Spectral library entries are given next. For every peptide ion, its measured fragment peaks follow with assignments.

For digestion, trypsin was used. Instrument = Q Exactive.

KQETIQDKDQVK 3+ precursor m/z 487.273
72.929 19
84.049 64
84.083 44 K-NH3 immonium
101.076 100
127.092 31
129.071 23
130.091 33 y(1)-NH3
147.115 29 y(1)
182.130 31
195.115 38
200.114 16
212.148 22
213.092 28
226.085 27
244.129 24 b(4)++
258.111 25
260.157 31
283.147 39
323.144 18
337.163 16
352.154 31
356.174 18
358.210 27 a(3)
425.174 18
426.257 18
453.222 18
470.229 28 b(4)-NH3
476.739 30
489.277 34 y(4)
582.326 21 b(5)-H2O
583.317 52 b(5)-NH3
601.349 17
617.372 62 y(5)
627.353 17
643.851 21
662.311 16
666.373 25
732.398 25 y(6)
842.453 64 y(7)-H2O
858.338 30
860.455 22 y(7)
923.398 35
976.475 16
Probability correct: 99%